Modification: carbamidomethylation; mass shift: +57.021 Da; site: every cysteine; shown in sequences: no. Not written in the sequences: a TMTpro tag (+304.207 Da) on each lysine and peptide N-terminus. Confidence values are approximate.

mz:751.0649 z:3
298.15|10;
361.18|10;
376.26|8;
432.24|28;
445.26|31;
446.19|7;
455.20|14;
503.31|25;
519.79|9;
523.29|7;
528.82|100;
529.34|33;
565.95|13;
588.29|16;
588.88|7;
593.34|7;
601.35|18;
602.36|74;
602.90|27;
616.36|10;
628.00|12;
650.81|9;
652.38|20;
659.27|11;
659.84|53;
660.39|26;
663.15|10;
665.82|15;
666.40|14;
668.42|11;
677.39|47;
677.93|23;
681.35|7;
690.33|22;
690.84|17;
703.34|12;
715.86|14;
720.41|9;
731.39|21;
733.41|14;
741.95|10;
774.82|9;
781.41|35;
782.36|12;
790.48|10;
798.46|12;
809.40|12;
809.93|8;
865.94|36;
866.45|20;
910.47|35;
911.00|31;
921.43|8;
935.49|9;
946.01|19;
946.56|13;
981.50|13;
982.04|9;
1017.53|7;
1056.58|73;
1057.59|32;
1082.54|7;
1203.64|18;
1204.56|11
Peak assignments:
361.18 → y3 +ADR
432.24 → y4 +A
503.31 → y5 +A
616.36 → y6 +L
703.34 → y7 +S
790.48 → y8 +S
921.43 → y9 +M
660.39 → b3 +LLE
1017.53 → b6 +EID
665.82 → b9^2 +LAE
731.39 → b10^2 +M
774.82 → b11^2 +S
910.47 → b14^2 +SLA
946.01 → b15^2 +A
981.50 → b16^2 +A
809.40 → b12-H2O^2
865.94 → b13-H2O^2
Peptide: LLEEIDLAEMSSLAAADR (very likely, 90%)
Molecular formula: C90[13C]7H164N22[15N]2O34S
Theoretical neutral mass: 2250.1738 Da
Bonds covered: 10 of 17
Protein match: Type II/IV secretion system ATP hydrolase TadA/VirB11/CpaF, TadA subfamily (KY5_5140, A0A291QF25)
Measured neutral mass: 2250.173 Da
Stretches of unproven order: L1-E3, E4-D6, L7-E9, D17-R18

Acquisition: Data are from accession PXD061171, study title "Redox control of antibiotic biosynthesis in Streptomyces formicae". The sample was prepared from Streptomyces formicae. Proteins were cut into peptides with trypsin. MS/MS on Orbitrap Eclipse, fragmentation by CID. Fragment masses are of low resolution, good to about 0.5 m/z.